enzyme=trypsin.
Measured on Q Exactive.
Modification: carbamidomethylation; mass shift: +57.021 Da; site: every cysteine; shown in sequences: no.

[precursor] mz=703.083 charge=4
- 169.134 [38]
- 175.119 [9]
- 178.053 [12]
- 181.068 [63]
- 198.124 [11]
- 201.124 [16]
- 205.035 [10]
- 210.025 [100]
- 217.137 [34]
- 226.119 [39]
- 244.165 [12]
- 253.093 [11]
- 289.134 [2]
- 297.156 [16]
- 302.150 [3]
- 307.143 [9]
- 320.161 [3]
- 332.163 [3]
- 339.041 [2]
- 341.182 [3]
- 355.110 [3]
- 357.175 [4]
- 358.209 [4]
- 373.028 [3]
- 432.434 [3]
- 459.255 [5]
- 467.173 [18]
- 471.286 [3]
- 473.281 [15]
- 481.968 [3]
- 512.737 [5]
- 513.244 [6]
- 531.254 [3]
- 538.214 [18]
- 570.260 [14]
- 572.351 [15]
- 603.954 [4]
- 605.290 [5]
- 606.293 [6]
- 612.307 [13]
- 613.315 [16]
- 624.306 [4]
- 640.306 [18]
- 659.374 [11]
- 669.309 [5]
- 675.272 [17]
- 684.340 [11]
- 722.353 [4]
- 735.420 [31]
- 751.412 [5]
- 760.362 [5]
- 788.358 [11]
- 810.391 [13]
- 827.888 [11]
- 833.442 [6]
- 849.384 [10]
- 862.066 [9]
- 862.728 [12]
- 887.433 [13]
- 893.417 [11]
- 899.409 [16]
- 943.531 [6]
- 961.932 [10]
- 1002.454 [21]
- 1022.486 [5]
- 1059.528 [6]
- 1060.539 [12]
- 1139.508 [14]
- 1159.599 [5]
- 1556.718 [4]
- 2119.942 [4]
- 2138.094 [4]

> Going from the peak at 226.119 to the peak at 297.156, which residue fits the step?
They sit 71.037 apart, and that matches alanine (A) (residue mass 71.037).

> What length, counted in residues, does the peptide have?
It contains 24 residues.

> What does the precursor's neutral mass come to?
Subtract 1.00728 from the m/z and multiply the result by 4: 2808.303 Da.

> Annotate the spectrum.
307.143 -> y2, 467.173 -> y3, 538.214 -> y4, 675.272 -> y5, 788.358 -> y6, 1002.454 -> y8, 1139.508 -> y9, 570.260 -> y9++, 827.888 -> y14++, 893.417 -> y15++, 760.362 -> y19+++, 862.066 -> y22+++, 226.119 -> b2, 297.156 -> b3, 531.254 -> b5, 887.433 -> b8, 512.737 -> b9++, 961.932 -> b17++, 289.134 -> y2-H2O, 513.244 -> b5-H2O, 198.124 -> a2, 357.175 -> internal DQL

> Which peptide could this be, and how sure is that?
PQASFDQLHMVSETVHDVLHACCK
Chance of being right: 90%
Competing matches: none in contention

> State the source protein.
Albumin 1 (alb1, P21848), residues 438 to 461 (shared; other genes: 1).

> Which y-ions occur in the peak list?
y2, y3, y4, y5, y6, y8, y9, y14, y15, y19 and y22.